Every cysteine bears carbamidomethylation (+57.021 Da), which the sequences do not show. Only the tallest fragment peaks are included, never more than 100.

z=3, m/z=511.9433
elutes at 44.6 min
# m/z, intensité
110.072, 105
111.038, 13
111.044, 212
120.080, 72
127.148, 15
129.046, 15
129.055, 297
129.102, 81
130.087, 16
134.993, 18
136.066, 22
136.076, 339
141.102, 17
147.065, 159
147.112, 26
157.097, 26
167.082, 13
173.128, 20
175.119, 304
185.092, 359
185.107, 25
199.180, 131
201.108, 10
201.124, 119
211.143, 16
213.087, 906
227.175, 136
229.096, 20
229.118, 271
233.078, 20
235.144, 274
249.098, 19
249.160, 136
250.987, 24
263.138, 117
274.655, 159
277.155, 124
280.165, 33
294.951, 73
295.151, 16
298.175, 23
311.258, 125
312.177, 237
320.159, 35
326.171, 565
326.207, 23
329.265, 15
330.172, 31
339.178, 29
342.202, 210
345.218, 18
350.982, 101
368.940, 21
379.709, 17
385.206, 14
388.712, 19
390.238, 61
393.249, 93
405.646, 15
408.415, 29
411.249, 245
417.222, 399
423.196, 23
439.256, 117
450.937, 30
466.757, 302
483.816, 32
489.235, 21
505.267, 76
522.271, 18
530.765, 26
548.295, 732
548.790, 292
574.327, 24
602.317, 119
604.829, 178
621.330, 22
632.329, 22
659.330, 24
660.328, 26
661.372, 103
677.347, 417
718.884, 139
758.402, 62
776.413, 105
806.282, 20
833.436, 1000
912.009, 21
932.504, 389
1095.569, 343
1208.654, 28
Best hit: PDLIYVGVEHVHR 99%
Modifications: none
Elemental formula: C70H108N20O19
Theoretical neutral mass: 1532.8100 Da
Mass error: -1.2 ppm
Intensity explained: 76%
Backbone bonds with an ion: 12 of 12
Peak assignments: y7+ at 833.44, b2+ at 213.09, b3+ at 326.17, y5+ at 677.35, y7++ at 417.22, y8+ at 932.50, a2+ at 185.09, y9+ at 1095.57, imm. Y at 136.08, y1+ at 175.12, y8++ at 466.76, internal YV-CO at 235.14, internal DL at 229.12, y3+ at 411.25, y2+ at 312.18, internal DLI at 342.20, y10++ at 604.83, y4++ at 274.66, y12++ at 718.88, internal IY-CO at 249.16, internal LI at 227.18, internal LI-CO at 199.18, internal IY at 277.16, internal DL-CO at 201.12, b5+ at 602.32, b4+ at 439.26, internal YV at 263.14, imm. H at 110.07, y6+ at 776.41, y11++ at 661.37, internal VG-CO at 129.10, internal DLIY at 505.27, b7+ at 758.40, internal LIY at 390.24, internal YVG at 320.16, y5-H2O++ at 330.17, y5++ at 339.18, y10+ at 1208.65, internal VG at 157.10, y5-H2O+ at 659.33, a5+ at 574.33, internal GVEH at 423.20, a3+ at 298.18, y6++ at 388.71, y6-H2O++ at 379.71, y2-NH3+ at 295.15, internal VGVE at 385.21

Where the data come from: Organism of origin: Homo sapiens. Fragmentation was done with HCD.